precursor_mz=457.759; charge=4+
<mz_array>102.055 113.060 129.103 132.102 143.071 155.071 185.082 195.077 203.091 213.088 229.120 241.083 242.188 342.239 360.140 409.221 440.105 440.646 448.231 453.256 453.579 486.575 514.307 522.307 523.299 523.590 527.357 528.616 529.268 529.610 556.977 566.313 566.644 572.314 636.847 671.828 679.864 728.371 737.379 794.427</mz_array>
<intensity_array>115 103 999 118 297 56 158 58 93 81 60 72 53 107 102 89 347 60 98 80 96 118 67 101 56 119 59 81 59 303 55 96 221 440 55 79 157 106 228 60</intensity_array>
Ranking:
1. IKLDSEDKDKEGKPLL (prob. 99%)
Mods: none | Theoretical neutral mass: 1826.9989 Da | Share of listed intensity explained: 37% | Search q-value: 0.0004 | Taxon: Homo sapiens | Precursor neutral mass: 1827.007 Da
What each peak is: 102.055 immonium E, 132.102 y1, 242.188 b2, 342.239 y3, 453.256 prec-H2O++++, 453.579 y12+++, 514.307 y9++, 527.357 y5, 528.616 b14+++, 529.610 y14+++, 566.313 b15+++, 572.314 y15+++, 679.864 y12++, 728.371 y13-H2O++, 737.379 y13++

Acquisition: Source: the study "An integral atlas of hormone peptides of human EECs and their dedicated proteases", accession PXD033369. The sample material stems from Homo sapiens. Sample details: genotype: wild type. Peptides analyzed as is, no protease digest. The mass spectrometer used for acquisition was Orbitrap Exploris 480.